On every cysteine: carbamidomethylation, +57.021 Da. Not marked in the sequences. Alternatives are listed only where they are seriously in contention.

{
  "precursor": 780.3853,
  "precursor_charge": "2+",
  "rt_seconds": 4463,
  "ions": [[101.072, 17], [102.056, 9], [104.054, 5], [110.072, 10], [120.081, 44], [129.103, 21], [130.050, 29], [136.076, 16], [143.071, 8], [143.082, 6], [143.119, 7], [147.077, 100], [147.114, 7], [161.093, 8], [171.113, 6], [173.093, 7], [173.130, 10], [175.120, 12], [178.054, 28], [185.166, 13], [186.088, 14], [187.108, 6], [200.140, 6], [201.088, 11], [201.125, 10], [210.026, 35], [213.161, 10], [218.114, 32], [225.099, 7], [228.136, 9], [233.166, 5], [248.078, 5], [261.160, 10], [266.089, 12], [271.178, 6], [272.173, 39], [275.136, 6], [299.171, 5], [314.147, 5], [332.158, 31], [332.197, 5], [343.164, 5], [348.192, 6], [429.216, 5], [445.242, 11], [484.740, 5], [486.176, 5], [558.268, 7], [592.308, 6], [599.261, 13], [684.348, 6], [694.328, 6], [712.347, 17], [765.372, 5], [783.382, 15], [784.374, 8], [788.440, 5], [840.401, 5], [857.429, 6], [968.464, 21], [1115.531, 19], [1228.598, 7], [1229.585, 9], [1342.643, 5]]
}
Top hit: SHTCLLAGQFIGGAQ
Confidence in the match: very high, 99%
Mods: only the fixed ones | Calculated monoisotopic mass: 1558.7562 Da | Precursor error: -0.1 ppm | Explained intensity: 60% | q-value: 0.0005 | Protein match: Coatomer subunit gamma (AXG93_2839s1150, A0A176VDS9) | Measured neutral mass: 1558.756 Da | Termini: one end was not made by the enzyme | Stretches of unproven order: S1-H2, T3-C4
Peak annotations: 101.072 (Imm-Q); 110.072 (Imm-H); 120.081 (Imm-F); 130.050 (y1-NH3); 143.119 (internal IG-CO); 147.077 (y1); 171.113 (internal IG); 186.088 (internal GQ); 201.088 (y2-NH3); 218.114 (y2); 225.099 (b2); 228.136 (internal IGG); 233.166 (internal FI-CO); 261.160 (internal FI); 275.136 (y3); 299.171 (internal IGGA); 314.147 (y4-H2O); 332.158 (y4); 445.242 (y5); 484.740 (b9++); 486.176 (b4); 558.268 (b10++); 592.308 (y6); 599.261 (b5); 684.348 (a6); 694.328 (b6-H2O); 712.347 (b6); 765.372 (b7-H2O); 783.382 (b7); 840.401 (b8); 968.464 (b9); 1115.531 (b10); 1342.643 (b13)

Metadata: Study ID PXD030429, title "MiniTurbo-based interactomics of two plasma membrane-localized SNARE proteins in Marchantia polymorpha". This sample is of Marchantia polymorpha origin. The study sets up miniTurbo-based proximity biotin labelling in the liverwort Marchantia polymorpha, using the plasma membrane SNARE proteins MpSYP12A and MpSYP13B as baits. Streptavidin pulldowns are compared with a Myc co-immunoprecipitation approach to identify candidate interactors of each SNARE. Digestion of the proteins employed trypsin. Data were collected with HCD fragmentation on Q Exactive.